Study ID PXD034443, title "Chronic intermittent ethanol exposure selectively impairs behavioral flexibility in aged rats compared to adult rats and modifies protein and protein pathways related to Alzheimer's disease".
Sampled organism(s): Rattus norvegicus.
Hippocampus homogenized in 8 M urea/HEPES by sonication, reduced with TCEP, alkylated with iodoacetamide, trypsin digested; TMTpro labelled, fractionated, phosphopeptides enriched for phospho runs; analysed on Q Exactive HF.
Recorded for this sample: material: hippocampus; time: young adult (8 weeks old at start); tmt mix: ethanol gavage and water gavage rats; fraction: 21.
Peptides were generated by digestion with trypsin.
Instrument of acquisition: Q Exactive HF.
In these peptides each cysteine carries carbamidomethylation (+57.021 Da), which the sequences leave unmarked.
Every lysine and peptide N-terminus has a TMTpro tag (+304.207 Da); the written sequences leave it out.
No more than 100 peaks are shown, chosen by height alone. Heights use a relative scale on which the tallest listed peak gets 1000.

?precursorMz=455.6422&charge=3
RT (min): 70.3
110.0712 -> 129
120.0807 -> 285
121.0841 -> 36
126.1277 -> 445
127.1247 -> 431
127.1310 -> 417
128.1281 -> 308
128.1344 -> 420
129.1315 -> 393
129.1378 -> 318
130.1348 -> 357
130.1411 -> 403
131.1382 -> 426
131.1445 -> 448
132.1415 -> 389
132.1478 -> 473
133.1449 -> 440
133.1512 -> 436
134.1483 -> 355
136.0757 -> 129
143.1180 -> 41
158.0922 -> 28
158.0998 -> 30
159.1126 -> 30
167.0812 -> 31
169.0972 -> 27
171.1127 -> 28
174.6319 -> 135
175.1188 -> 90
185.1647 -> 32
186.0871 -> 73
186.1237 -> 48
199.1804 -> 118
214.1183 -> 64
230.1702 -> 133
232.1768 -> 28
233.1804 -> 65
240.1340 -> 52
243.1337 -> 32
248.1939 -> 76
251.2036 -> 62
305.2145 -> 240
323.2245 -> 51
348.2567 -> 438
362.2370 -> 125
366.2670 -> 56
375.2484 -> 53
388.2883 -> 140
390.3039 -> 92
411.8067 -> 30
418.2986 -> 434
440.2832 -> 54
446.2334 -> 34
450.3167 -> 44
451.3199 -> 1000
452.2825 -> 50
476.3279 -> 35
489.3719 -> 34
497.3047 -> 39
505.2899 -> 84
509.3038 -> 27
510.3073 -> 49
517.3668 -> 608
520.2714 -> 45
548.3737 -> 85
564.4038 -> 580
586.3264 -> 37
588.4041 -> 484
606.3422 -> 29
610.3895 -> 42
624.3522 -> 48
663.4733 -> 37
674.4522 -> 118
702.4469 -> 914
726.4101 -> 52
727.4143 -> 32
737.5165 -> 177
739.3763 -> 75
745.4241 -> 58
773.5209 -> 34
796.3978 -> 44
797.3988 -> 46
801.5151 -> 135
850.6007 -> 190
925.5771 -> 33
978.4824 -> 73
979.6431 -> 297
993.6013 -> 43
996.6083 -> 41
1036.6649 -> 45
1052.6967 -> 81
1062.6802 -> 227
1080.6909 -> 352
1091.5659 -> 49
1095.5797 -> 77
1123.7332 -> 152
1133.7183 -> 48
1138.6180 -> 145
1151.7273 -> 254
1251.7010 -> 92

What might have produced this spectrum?
LVANVLK
Conf.: very strong
Runners-up: nothing close

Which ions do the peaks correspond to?
y1 +K = 451.3199, y2 +L = 564.4038, y3 +V = 663.4733, b1 +L = 418.2986, b2 +V = 517.3668, b3 +A = 588.4041, b4 +N = 702.4469, b5 +V = 801.5151, a1 = 390.3039, a2 = 489.3719, a4 = 674.4522, a5 = 773.5209, tag ion = 305.2145, reporter ion = 126.1277, reporter ion = 127.1247, reporter ion = 127.1310, reporter ion = 128.1281, reporter ion = 128.1344, reporter ion = 129.1315, reporter ion = 129.1378, reporter ion = 130.1348, reporter ion = 130.1411, reporter ion = 131.1382, reporter ion = 131.1445, reporter ion = 132.1415, reporter ion = 132.1478, reporter ion = 133.1449, reporter ion = 133.1512, reporter ion = 134.1483

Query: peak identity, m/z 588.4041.
m/z 588.4041 represents b3, namely the first 3 residues (LVA), charge 1+.

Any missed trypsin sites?
Zero missed sites.

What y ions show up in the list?
y1, y2 and y3.

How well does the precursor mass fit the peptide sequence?
The error is 0.0 ppm, given a calculated m/z of 455.6422.